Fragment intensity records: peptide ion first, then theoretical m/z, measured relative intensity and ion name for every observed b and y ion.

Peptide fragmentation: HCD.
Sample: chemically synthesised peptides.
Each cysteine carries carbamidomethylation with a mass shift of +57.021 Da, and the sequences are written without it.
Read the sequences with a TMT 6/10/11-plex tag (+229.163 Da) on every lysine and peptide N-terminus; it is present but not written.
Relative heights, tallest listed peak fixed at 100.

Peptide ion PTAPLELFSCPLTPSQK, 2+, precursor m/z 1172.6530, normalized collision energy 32
376.276 18 y1+
428.271 25 b2+
499.308 49 b3+
504.334 9 y2+
591.366 3 y3+
596.361 3 b4+
688.419 100 y4+
709.445 12 b5+
789.467 20 y5+
838.487 33 b6+
902.551 2 y6+
951.571 25 b7+
999.604 40 y7+
1098.640 18 b8+
1159.634 11 y8+
1185.672 12 b9+
1246.666 14 y9+
1345.702 17 b10+
1393.735 11 y10+
1506.819 7 y11+
1555.839 8 b12+
1635.861 3 y12+
1656.887 13 b13+
1748.945 1 y13+
1845.998 12 y14+

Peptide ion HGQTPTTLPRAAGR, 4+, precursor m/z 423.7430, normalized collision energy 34
175.119 3 y1+
184.118 12 b1++
212.629 3 b2++
276.658 27 b3++
314.188 6 y6++
327.182 4 b4++
347.205 13 y10+++
367.229 13 b1+
370.730 4 y7++
374.215 3 y4+
421.254 18 y8++
424.251 15 b2+
471.778 36 y9++
520.304 100 y10++
552.309 14 b3+
570.828 12 y11++
627.369 1 y6+
653.357 3 b4+

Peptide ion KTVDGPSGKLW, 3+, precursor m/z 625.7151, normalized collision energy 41
205.097 7 y1+
294.218 8 b1++
318.181 3 y2+
344.742 20 b2++
394.276 8 b3++
451.789 100 b4++
480.300 14 b5++
528.826 6 b6++
572.342 7 b7++
587.428 14 b1+
600.853 8 b8++
675.439 7 y3+
688.476 9 b2+
732.461 14 y4+
787.544 9 b3+
819.493 15 y5+
902.571 39 b4+
916.545 11 y6+
959.593 9 b5+
973.567 44 y7+
1088.594 10 y8+
1143.677 2 b7+
1187.662 3 y9+
1200.699 4 b8+
1288.710 4 y10+

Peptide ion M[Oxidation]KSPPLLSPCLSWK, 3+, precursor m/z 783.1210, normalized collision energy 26
367.735 2 b2++
376.276 18 y1+
377.206 1 b1+
411.251 11 b3++
459.778 1 b4++
461.755 2 y5++
508.304 1 b5++
510.281 71 y6++
553.797 19 y7++
562.355 20 y2+
564.846 31 b6++
610.339 1 y8++
621.388 55 b7++
649.387 37 y3+
664.904 100 b8++
713.431 1 b9++
734.464 2 b2+
762.471 80 y4+
763.934 16 y11++
793.446 14 b10++
821.496 9 b3+
849.988 14 b11++
893.504 10 b12++
922.502 9 y5+
986.079 3 y13++
986.544 3 b13++
1019.555 59 y6+
1106.587 25 y7+
1128.685 3 b6+
1219.671 8 y8+
1241.769 9 b7+
1328.801 17 b8+
1332.755 1 y9+
1526.860 3 y11+

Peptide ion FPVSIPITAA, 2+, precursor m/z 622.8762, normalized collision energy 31
161.092 4 y2+
262.140 7 y3+
377.239 8 b1+
472.277 11 y5+
573.360 5 b3+
660.392 35 b4+
773.476 100 b5+
870.529 3 b6+
983.613 16 b7+
1084.660 3 b8+

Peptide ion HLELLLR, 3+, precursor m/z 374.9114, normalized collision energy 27
175.119 15 y1+
184.118 12 b1++
201.147 2 y3++
240.660 9 b2++
257.689 2 y4++
288.203 21 y2+
305.182 42 b3++
361.724 12 b4++
367.229 100 b1+
378.753 1 y6++
401.287 41 y3+
480.313 19 b2+
514.371 55 y4+
609.356 18 b3+
643.414 25 y5+
722.440 4 b4+
756.498 2 y6+

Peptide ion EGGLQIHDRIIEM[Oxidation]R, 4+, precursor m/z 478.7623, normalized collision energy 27
322.154 8 y2+
362.522 24 y8+++
400.217 12 y9+++
412.561 4 b9+++
416.234 12 b2+
417.237 8 y6++
442.903 8 y10+++
450.256 4 b10+++
473.256 100 b3+
474.750 88 y7++
482.774 4 b7++
487.951 4 b11+++
530.965 12 b12+++
543.280 88 y8++
586.340 52 b4+
599.822 60 y9++
663.851 20 y10++
714.398 28 b5+
827.482 4 b6+

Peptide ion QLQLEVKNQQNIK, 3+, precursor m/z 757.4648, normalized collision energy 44
358.229 100 b1+
376.276 55 y1+
471.313 41 b2+
489.360 17 y2+
599.371 54 b3+
603.403 18 y3+
649.416 6 b7++
706.437 4 b8++
712.456 18 b4+
715.448 8 y8++
731.461 8 y4+
770.467 5 b9++
841.498 37 b5+
859.520 3 y5+
891.517 4 b11++
940.567 12 b6+
973.563 7 y6+

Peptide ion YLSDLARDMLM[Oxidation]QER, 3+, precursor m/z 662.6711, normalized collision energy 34
175.119 48 y1+
304.162 9 y2+
393.234 11 b1+
432.220 5 y3+
506.318 6 b2+
524.803 13 b7++
579.255 4 y4+
582.317 28 b8++
639.818 81 y10++
647.837 15 b9++
692.340 5 y5+
704.379 23 b10++
708.377 100 b4+
777.896 8 b11++
797.390 2 y13++
821.461 12 b5+
823.380 6 y6+
841.926 5 b12++
892.498 5 b6+
906.447 11 b13++
938.407 4 y7+

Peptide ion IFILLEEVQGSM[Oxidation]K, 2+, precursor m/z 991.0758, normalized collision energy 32
343.254 90 b1+
376.276 29 y1+
490.323 83 b2+
523.311 8 y2+
603.407 100 b3+
610.343 8 y3+
667.365 35 y4+
716.491 96 b4+
795.423 27 y5+
829.575 58 b5+
894.492 19 y6+
958.617 50 b6+
1023.534 20 y7+
1087.660 47 b7+
1152.577 25 y8+
1186.729 31 b8+
1265.661 22 y9+
1314.787 42 b9+
1371.808 6 b10+
1378.745 21 y10+
1458.841 5 b11+
1491.829 7 y11+
1605.876 1 b12+
1638.897 12 y12+

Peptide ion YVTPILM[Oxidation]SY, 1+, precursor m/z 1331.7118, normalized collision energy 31
269.113 2 y2+
393.234 33 b1+
416.149 4 y3+
492.302 55 b2+
529.233 3 y4+
593.350 100 b3+
690.402 3 b4+
739.370 14 y6+
803.486 54 b5+
840.417 4 y7+
916.570 48 b6+
1063.606 8 b7+
1150.638 3 b8+